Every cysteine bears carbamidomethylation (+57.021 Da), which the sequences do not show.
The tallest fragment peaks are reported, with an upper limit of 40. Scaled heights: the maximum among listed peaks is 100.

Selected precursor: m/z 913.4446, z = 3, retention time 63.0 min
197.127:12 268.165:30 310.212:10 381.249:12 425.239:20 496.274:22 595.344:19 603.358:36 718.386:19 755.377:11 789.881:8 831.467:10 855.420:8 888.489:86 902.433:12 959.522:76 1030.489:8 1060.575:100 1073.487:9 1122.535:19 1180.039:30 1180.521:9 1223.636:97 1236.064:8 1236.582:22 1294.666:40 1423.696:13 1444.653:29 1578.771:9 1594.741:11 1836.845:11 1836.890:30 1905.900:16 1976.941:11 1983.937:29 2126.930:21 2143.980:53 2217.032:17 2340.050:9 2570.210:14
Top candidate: APVLDVCFGANGNEAYTAGLDNSVKR
Posterior probability: 98%
Modified residues: only the fixed ones; Chemical formula: C117H184N34O40S; Calculated monoisotopic mass: 2737.3130 Da; Precursor error: -0.4 ppm; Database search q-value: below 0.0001; Protein match: Mitotic checkpoint protein BUB3 (SMACR_04766, A0A8S9A0V2); Taxon: Sordaria macrospora; Precursor neutral mass: 2737.312 Da; Stretches of unproven order: A1-P2, G9-A10, N11-N13, N22-R26
Ions assigned: 1060.575 = y10, 1223.636 = y11, 888.489 = y8, 959.522 = y9, 2143.980 = y20, 1294.666 = y12, 603.358 = y5, 1836.890 = y18, 268.165 = b3, 1444.653 = b14, 1983.937 = y19, 496.274 = b5, 2126.930 = y20-17, 425.239 = int. PVLD, 595.344 = b6, 718.386 = y6, 2570.210 = y24, 1423.696 = y13, 902.433 = b8, 381.249 = b4, 197.127 = int. PV, 755.377 = b7, 831.467 = y7, 310.212 = int. PVL, 2340.050 = y22-18, 1030.489 = b10, 1236.064 = y23^2

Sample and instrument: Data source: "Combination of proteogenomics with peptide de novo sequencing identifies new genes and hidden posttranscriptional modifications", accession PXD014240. Biological source: Sordaria macrospora. Sample details: strain: R19027 (wild type); genotype: wild type; genome: PRJNA391581; material: mycelium; time: 7 days; medium: BMM liquid medium; method: trypsin digestion, pH 8. Digestion of the proteins employed trypsin.